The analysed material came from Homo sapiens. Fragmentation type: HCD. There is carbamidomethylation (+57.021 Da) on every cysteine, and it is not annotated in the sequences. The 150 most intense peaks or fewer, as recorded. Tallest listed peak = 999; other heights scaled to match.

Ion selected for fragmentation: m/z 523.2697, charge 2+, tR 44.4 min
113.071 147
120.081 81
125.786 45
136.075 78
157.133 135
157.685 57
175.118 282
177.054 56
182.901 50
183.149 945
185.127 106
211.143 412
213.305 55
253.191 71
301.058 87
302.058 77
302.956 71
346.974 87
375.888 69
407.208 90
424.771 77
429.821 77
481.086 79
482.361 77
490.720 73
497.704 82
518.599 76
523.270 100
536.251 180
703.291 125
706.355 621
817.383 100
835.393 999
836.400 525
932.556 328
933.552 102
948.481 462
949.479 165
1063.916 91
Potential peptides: {"PLEGLETMR": "99%"}
Modifications: none
Elemental formula: C44H76N12O15S
Error: -2.4 ppm
Matched intensity: 66%
From protein: DNA-3-methyladenine glycosylase (MPG, P29372)
Protein positions: 186-194
Protein's organism: Homo sapiens
Observed mass: 1044.525 Da
Peak assignments:
  175.118 y1
  407.208 y3
  536.251 y4
  706.355 y6
  835.393 y7
  948.481 y8
  211.143 b2
  817.383 y7-H2O
  183.149 a2
  523.270 p^2+
  836.400 y7 isotope
  949.479 y8 isotope